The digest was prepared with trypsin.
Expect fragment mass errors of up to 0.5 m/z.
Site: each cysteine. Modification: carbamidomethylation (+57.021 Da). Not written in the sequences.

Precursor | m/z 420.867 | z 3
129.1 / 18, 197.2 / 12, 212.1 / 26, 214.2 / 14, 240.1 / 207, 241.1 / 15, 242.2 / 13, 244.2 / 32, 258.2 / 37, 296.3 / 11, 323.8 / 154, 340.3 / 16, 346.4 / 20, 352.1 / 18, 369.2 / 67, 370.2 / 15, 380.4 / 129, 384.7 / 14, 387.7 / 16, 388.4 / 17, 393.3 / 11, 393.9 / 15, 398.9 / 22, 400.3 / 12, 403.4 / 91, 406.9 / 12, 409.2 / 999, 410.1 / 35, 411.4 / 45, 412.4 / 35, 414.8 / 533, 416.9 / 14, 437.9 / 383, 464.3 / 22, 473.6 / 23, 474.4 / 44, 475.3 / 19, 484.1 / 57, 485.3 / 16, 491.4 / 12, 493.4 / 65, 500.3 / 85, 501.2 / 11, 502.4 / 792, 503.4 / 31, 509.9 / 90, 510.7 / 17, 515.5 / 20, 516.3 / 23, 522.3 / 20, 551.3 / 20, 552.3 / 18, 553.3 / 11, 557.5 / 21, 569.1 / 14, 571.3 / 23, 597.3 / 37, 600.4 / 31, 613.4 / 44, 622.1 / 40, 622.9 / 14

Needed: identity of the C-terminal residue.
K = lysine.

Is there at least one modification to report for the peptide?
No, none to report.

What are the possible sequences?
EQEDLMDRPK
Chance of being right: 0.99
Other contenders: none

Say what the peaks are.
y2 = 244.2, y5^2 = 323.8, y6^2 = 380.4, y7^2 = 437.9, b2 = 258.2, b2-H2O = 240.1, b3-H2O = 369.2, b5-H2O = 597.3, b8-H2O^2 = 500.3, y8^2 or b4 = 502.4, b3-H2O 13C = 370.2

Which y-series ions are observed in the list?
y2, y5, y6 and y7.

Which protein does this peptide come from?
Band 4.1-like protein 3 (CGI_10015239, K1RFT1), residues 497 to 506 (not unique: other genes encoding it, 6).

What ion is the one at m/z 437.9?
m/z 437.9 = y7^2; the last 7 residues (DLMDRPK), charge 2+.